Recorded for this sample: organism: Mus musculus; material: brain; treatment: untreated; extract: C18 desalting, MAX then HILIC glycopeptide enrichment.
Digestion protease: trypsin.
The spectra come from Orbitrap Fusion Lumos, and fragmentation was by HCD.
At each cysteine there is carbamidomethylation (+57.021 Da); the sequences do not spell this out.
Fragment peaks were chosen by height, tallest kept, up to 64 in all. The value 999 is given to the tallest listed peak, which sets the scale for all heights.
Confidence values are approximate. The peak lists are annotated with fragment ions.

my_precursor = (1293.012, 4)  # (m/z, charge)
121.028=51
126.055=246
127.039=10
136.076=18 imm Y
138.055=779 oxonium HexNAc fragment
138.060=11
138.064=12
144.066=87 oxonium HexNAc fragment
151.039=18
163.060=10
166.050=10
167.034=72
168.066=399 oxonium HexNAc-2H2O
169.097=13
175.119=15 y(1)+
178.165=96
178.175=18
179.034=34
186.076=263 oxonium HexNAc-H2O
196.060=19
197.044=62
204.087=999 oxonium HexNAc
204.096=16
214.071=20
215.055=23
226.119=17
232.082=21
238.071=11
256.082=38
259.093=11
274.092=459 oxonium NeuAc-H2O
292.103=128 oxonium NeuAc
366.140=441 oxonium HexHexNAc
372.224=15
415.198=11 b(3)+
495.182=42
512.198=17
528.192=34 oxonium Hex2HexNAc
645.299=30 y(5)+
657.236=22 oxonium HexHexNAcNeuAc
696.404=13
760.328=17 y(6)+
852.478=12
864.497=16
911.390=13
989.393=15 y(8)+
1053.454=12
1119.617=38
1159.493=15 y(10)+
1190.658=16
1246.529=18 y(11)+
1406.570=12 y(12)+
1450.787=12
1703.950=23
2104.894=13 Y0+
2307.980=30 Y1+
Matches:
* LDWLGNCSGLNDDSYGYR carrying about 3064 Da of N-glycan of unsettled composition [good]